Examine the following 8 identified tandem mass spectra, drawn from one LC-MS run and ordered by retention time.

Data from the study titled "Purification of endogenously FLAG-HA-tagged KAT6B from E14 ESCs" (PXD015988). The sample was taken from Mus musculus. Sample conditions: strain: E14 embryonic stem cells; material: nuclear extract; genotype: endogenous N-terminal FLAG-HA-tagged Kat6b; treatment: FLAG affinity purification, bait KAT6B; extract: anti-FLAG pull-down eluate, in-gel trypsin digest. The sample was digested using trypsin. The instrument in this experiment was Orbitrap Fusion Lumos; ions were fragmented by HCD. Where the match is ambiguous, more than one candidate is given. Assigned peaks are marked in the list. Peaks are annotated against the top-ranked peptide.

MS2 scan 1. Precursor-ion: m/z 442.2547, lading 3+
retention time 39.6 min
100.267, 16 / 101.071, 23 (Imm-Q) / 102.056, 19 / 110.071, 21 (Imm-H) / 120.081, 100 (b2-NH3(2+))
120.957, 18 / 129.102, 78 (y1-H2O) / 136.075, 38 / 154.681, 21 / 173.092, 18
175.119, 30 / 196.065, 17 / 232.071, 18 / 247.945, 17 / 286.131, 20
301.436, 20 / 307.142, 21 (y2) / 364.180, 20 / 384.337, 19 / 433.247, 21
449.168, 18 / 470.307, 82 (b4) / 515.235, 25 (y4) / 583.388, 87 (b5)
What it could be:
* RVLTIVQAHC[Carbamidomethyl]K (90%)
Mods: carbamidomethylation on C10
Molecular formula: C57H101N19O15S
Matched intensity: 57%
Cleavages seen: 4 of 10
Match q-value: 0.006

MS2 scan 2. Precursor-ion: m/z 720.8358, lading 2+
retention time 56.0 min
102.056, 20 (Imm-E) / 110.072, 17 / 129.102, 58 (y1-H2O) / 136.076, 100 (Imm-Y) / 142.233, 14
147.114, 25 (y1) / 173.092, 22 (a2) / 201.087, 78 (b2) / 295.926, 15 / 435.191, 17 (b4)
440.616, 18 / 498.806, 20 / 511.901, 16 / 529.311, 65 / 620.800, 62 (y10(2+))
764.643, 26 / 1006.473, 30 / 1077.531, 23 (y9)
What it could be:
* AEYADC[Carbamidomethyl]VDKLEK (90%)
Mods: carbamidomethylation on C6
Molecular formula: C61H97N15O23S
Matched intensity: 64%
Cleavages seen: 4 of 11
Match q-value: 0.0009

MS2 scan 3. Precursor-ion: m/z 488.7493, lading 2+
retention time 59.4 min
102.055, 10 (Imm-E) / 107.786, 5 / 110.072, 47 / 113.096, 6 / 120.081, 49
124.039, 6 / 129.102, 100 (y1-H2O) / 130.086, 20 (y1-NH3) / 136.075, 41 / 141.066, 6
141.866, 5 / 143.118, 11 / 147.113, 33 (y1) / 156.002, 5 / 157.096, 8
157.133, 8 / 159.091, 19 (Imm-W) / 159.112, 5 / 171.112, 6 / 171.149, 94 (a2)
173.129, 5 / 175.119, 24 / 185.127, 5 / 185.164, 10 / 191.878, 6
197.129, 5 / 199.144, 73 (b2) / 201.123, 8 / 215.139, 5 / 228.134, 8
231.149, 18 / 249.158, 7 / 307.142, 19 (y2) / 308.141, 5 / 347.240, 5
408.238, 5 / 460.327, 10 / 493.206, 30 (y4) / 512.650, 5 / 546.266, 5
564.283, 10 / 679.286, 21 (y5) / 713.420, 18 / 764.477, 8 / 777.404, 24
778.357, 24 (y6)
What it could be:
* VVVWGEC[Carbamidomethyl]K (99%)
Mods: carbamidomethylation on C7
Molecular formula: C44H69N11O12S
Matched intensity: 52%
Cleavages seen: 5 of 7
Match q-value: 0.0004

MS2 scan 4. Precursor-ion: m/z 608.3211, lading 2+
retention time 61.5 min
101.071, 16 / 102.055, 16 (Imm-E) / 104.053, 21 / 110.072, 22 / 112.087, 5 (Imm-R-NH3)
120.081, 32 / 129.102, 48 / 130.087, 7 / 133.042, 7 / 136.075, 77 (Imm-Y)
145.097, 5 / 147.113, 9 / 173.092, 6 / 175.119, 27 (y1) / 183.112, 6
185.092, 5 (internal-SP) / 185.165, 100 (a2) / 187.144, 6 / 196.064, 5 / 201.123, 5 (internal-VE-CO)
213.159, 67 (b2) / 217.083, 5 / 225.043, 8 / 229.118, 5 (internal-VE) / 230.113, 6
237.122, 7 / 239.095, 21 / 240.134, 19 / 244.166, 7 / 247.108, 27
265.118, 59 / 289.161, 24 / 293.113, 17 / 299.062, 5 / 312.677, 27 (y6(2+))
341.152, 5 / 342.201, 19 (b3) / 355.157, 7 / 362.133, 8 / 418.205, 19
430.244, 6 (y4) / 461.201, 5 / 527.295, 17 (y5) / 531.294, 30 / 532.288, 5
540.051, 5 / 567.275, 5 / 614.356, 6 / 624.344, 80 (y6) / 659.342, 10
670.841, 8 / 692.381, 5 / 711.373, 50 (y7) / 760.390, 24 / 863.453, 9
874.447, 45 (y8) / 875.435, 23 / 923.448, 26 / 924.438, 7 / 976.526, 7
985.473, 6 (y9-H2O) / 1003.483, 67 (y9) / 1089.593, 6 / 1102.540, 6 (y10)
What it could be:
* IVEYSPPSAPR (99%)
Mods: none
Molecular formula: C55H86N14O17
Matched intensity: 51%
Cleavages seen: 8 of 10
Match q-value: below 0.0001
Another precursor seems to contribute: EYYTQLEGGR, 2+, precursor 608.28. Ions: y3 = 289.161, b2 = 293.113, y4 = 418.205, y6 = 659.342, y7 = 760.390

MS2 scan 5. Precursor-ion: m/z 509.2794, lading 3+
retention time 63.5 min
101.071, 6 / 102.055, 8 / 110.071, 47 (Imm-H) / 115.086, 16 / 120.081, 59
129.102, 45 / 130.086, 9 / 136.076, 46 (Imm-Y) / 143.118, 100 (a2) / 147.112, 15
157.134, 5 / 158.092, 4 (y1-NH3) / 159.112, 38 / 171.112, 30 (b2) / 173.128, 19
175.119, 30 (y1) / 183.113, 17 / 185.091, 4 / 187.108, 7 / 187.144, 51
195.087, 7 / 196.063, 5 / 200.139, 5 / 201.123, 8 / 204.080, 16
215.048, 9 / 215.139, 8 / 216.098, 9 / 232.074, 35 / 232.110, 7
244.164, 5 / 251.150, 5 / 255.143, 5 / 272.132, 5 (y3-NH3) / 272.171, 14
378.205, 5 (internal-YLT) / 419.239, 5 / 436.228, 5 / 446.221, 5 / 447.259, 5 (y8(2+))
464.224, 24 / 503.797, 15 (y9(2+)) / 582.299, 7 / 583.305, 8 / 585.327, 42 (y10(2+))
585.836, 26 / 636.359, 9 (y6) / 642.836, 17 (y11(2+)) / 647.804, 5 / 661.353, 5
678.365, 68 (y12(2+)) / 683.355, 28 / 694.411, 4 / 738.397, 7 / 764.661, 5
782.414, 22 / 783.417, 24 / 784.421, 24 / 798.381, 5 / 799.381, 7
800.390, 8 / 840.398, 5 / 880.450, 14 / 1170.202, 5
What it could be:
* AVADYLTRPHLGGR (99%)
Mods: none
Molecular formula: C67H108N22O19
Matched intensity: 38%
Cleavages seen: 7 of 13
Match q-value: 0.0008

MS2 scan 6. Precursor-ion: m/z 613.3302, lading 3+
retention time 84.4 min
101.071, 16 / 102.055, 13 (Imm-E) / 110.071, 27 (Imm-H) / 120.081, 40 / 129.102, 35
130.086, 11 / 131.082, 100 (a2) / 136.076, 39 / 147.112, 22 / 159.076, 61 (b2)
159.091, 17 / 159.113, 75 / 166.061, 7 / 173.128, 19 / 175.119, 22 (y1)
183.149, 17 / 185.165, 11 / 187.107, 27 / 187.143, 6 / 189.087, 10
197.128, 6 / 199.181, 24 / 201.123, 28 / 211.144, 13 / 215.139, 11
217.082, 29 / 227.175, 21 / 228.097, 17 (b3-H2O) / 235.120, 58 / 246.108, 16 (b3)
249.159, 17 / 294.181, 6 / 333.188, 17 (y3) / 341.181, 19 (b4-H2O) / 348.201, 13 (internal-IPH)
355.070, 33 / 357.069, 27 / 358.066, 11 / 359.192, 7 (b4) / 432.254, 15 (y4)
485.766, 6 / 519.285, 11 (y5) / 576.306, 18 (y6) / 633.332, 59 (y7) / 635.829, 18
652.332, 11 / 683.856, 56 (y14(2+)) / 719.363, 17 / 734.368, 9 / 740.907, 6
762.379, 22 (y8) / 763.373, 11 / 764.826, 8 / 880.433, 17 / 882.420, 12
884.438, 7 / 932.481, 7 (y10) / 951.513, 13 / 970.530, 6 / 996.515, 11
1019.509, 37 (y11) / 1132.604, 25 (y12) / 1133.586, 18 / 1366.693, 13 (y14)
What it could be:
* SASLIPHISGLEGGSVSAR (99%)
Mods: none
Molecular formula: C78H132N24O27
Matched intensity: 42%
Cleavages seen: 14 of 18
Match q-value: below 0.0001

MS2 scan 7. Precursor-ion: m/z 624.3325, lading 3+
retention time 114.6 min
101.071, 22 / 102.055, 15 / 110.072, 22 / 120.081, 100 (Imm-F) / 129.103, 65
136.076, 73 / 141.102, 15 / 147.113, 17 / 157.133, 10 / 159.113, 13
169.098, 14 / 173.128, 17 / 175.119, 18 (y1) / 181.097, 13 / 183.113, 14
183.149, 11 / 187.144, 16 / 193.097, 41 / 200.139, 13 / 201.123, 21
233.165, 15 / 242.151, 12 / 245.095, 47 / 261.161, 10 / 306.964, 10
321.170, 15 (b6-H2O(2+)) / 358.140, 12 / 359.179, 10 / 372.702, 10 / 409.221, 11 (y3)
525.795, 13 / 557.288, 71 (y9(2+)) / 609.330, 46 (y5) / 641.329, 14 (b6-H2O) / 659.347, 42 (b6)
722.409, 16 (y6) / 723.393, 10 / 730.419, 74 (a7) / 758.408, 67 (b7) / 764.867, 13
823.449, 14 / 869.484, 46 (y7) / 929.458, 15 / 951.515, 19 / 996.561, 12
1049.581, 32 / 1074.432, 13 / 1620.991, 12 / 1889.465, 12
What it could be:
* RNSSLTVPM[Oxidation]FLSLFSR (90%)
Mods: oxidation on M9
Molecular formula: C83H135N23O24S
Matched intensity: 43%
Cleavages seen: 7 of 15
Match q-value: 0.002

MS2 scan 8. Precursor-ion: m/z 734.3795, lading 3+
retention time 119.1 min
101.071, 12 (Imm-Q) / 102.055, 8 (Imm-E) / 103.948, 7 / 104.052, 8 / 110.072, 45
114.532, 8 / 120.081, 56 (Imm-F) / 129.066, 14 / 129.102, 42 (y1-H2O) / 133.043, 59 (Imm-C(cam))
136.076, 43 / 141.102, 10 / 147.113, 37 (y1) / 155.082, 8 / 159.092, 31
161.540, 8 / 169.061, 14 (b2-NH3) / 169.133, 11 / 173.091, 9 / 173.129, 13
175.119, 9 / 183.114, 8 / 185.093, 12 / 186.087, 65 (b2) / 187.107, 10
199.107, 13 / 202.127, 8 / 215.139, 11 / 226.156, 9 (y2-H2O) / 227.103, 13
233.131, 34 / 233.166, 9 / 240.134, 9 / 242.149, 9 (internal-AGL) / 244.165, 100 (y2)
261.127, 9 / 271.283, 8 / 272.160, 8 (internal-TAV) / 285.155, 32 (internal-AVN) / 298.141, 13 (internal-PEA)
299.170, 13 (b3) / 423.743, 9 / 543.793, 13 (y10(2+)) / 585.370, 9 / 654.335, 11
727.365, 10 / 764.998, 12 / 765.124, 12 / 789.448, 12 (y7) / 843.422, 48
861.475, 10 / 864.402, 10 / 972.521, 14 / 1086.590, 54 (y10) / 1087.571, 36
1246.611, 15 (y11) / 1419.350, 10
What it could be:
* GQLTTAVNAVC[Carbamidomethyl]PEAGLFLDPK (90%)
Mods: carbamidomethylation on C11
Molecular formula: C97H157N25O31S
Matched intensity: 51%
Cleavages seen: 7 of 20
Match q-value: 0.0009